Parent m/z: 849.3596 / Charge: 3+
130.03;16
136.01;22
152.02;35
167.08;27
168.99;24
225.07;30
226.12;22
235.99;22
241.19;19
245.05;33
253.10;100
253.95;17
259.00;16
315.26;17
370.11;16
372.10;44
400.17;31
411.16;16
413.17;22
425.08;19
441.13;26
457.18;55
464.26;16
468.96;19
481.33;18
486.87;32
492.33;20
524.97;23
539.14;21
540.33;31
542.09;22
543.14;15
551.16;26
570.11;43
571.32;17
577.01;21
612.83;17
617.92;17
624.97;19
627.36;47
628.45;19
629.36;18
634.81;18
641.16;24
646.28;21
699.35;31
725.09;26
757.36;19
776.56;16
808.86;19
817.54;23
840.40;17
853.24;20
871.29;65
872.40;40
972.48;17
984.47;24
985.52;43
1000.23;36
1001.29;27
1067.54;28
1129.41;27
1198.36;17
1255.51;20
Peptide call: DHFGLEGDEESTM[Oxidation]LEDSVS[Phospho]PKK
P(correct): 98%
Next best: none
Modified residues: oxidation on M13 and phosphorylation on S19; Formula: C103H161N26O45PS; Error: +0.1 ppm; Bond coverage: 10 of 21; From protein: Talin-1 (Tln1, P26039); Location: 407-428; Observed mass: 2545.057 Da; Order not shown by the fragments: D1-H2, G7-D8, S11-E15, D16-V18, S19-K22
Peak annotations: 130.03 = y1-NH3, 225.07 = a2, 253.10 = b2, 372.10 = y3 or a3, 400.17 = b3, 441.13 = y4-H3PO4, 457.18 = b4, 539.14 = y4, 540.33 = y5-H3PO4, 570.11 = b5, 627.36 = y6-H3PO4, 628.45 = y6-H3PO4 13C, 699.35 = b6, 725.09 = y13-H3PO4++ or y6, 840.40 = y7, 853.24 = b8-H2O, 871.29 = b8, 872.40 = b8 13C, 984.47 = y9-H3PO4, 1000.23 = b9, 1001.29 = b9 13C, 1129.41 = b10

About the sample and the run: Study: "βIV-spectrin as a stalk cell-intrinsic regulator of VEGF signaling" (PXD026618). Taxonomy: Mus musculus. Sample details: material: endothelial cells; extract: phosphopeptide enrichment, Fe-NTA. The instrument in this experiment was Orbitrap Fusion Lumos. The fragment scans are low resolution (about ±0.5 m/z).